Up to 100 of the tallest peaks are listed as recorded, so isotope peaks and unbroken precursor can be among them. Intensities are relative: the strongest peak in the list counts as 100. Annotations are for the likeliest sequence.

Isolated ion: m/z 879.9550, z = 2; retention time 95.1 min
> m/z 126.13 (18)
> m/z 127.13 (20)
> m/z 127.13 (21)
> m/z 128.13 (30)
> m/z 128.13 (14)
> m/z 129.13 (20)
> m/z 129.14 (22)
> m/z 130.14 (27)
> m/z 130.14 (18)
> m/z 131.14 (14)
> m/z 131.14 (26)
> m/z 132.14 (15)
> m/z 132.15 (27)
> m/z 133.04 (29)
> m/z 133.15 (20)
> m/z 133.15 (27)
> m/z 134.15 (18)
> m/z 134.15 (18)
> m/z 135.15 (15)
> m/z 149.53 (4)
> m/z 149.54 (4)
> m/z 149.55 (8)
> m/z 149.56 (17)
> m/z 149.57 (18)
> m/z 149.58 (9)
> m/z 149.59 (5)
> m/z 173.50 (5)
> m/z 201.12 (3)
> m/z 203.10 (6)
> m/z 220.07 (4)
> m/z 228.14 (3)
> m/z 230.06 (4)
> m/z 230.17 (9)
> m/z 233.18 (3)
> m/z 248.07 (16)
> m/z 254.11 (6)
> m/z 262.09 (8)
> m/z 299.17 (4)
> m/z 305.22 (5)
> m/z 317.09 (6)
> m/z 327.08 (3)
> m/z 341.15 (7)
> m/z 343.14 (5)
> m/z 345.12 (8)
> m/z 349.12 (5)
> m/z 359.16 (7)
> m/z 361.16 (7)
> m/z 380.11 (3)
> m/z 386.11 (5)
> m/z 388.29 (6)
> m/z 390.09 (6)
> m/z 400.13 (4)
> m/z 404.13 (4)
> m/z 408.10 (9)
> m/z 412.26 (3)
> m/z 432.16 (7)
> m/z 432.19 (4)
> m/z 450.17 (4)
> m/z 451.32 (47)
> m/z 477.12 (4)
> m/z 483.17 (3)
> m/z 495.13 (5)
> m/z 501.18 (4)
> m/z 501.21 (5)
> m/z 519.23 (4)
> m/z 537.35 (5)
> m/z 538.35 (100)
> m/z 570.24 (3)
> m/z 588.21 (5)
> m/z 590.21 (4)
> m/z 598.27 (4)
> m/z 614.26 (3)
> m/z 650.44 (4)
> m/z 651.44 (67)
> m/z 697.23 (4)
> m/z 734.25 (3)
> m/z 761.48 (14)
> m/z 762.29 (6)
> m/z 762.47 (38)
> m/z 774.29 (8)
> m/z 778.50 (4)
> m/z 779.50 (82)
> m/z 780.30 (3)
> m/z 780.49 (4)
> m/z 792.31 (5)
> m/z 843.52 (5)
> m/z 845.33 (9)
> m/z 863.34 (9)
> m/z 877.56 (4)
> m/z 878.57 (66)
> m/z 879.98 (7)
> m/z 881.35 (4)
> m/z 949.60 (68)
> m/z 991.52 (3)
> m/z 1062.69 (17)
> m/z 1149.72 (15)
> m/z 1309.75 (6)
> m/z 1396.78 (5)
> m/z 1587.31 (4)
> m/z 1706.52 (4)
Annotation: 126.13 (reporter ion); 127.13 (reporter ion); 127.13 (reporter ion); 128.13 (reporter ion); 128.13 (reporter ion); 129.13 (reporter ion); 129.14 (reporter ion); 130.14 (reporter ion); 130.14 (reporter ion); 131.14 (reporter ion); 131.14 (reporter ion); 132.14 (reporter ion); 132.15 (reporter ion); 133.04 (imm(C(cam))); 133.15 (reporter ion); 133.15 (reporter ion); 134.15 (reporter ion); 134.15 (reporter ion); 135.15 (reporter ion); 201.12 (internal-SL); 203.10 (b2); 220.07 (internal-C(cam)S-CO); 228.14 (internal-VQ); 230.06 (internal-C(cam)S-H2O); 248.07 (internal-C(cam)S); 262.09 (internal-TC(cam)); 299.17 (internal-AVQ); 305.22 (whole tag); 343.14 (internal-C(cam)SL-H2O); 345.12 (b3-H2O); 349.12 (internal-TC(cam)S); 361.16 (internal-C(cam)SL); 390.09 (internal-C(cam)SC(cam)-H2O); 408.10 (internal-C(cam)SC(cam)); 412.26 (internal-LAVQ); 432.16 (b4-H2O); 432.19 (internal-C(cam)SLA); 450.17 (b4); 451.32 (y1); 495.13 (internal-C(cam)SC(cam)S); 538.35 (y2); 651.44 (y3); 697.23 (b6); 761.48 (y4-H2O); 762.47 (y4-NH3); 779.50 (y4); 792.31 (b7-H2O); 863.34 (b8-H2O); 949.60 (y6); 1062.69 (y7); 1149.72 (y8); 1309.75 (y9); 1396.78 (y10)
Possible sequences: {"TTC(cam)SC(cam)SLAVQLSK(tmtpro)": "99%"}
Modified residues: carbamidomethylation on C3, carbamidomethylation on C5 and a TMTpro tag on K13 | Chemical formula: C66[13C]7H128N18[15N]2O25S2 | Bonds covered: 10 of 12 | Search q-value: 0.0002 | Protein match: ATPase GET3 (Get3, O54984) | Position in protein: 51-63 | Measured neutral mass: 1757.895 Da | Residues whose order the peaks leave open: A8-V9

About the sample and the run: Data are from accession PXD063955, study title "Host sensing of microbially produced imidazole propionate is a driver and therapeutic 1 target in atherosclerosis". Source species: Mus musculus. Digestion was done with trypsin. Recorded with HCD fragmentation (instrument: Orbitrap Fusion).